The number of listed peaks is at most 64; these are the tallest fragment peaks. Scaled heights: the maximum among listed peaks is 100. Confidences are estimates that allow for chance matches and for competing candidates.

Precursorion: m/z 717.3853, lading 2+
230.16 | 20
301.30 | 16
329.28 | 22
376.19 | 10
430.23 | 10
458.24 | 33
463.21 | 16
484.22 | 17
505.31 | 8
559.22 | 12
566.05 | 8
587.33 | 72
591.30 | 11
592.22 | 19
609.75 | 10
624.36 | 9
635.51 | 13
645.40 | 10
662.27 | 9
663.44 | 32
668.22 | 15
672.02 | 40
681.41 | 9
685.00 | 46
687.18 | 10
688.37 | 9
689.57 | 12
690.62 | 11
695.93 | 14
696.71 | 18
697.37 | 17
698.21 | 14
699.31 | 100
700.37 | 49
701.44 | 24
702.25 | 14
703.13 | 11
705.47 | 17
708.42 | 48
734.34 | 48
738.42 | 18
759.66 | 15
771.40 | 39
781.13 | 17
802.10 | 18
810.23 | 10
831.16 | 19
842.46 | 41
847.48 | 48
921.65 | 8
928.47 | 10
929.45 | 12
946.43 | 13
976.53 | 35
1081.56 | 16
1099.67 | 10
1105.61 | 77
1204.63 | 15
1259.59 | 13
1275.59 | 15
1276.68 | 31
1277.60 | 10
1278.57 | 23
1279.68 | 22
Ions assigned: {"505.31": "y3 +K[Acetyl]C[Carbamidomethyl]R", "592.22": "y4 +S", "663.44": "y5 +A", "734.34": "y6 +A", "847.48": "y7 +I", "976.53": "y8 +E", "1105.61": "y9 +E", "329.28": "b1 +[TMT6plex]-V", "458.24": "b2 +E", "587.33": "b3 +E", "771.40": "b5 +IA", "842.46": "b6 +A", "929.45": "b7 +S", "1099.67": "b8 +K[Acetyl]", "1259.59": "b9 +C[Carbamidomethyl]", "1081.56": "b8-H2O", "301.30": "a1", "430.23": "a2", "559.22": "a3", "708.42": "precursor-H2O++"}
Candidate: [TMT6plex]-VEEIAASK[Acetyl]C[Carbamidomethyl]R (high)
Mods: a TMT 6/10/11-plex tag on the N-terminus, acetylation on K8 and carbamidomethylation on C9 | Intensity explained: 43% | Cleavages seen: 9 of 9 | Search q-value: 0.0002 | Protein match: Large ribosomal subunit protein eL20 (RPL18A, Q02543) | Position in protein: 129-138 | Organism: Homo sapiens | Residues whose order the peaks leave open: none

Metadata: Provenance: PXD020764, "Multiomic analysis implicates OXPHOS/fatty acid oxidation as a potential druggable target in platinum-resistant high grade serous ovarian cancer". organism=Homo sapiens. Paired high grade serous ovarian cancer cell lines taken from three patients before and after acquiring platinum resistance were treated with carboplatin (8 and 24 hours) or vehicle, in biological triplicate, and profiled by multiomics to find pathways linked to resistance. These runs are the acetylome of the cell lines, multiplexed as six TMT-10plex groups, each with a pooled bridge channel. Conditions of this sample: material: cells; health: high grade serous ovarian cancer; extract: acetyl-lysine peptide enrichment (acetylome); multiplexed conditions: cell line pairs (platinum-sensitive and resistant), carboplatin 8 h, 24 h or vehicle, plus bridge channel. The digest was prepared with trypsin. MS2 spectra: CID, acquired on Orbitrap Fusion. Fragment tolerance: 0.5 m/z.